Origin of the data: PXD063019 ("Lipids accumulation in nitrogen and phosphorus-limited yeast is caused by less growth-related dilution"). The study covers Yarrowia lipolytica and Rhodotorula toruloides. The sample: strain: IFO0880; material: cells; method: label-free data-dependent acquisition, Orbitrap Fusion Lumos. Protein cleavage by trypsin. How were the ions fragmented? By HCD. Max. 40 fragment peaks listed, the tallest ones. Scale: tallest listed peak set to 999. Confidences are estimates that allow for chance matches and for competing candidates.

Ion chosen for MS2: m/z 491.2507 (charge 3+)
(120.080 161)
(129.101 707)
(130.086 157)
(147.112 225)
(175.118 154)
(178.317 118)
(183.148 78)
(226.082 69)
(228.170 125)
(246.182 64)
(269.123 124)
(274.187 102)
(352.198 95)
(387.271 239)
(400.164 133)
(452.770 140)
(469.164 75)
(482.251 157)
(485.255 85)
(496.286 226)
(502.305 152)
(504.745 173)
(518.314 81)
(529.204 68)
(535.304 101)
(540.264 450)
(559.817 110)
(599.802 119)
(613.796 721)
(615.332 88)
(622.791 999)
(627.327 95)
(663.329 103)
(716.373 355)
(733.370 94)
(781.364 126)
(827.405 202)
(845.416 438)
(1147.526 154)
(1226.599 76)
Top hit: KVPGGGMEES[Dehydrated]MLVR, probability 50%; KVPGGGMEE[Dehydrated]SMLVR, probability 35%
Neutral mass: 1470.730 Da
Ions assigned (top candidate):
175.118  y1
228.170  b2
269.123  internal-PGGG
274.187  y2
387.271  y3
400.164  internal-PGGGM
496.286  b6
518.314  y4
529.204  internal-PGGGME
622.791  y12++
627.327  b7
716.373  y6
827.405  y7-H2O
845.416  y7
1147.526  y11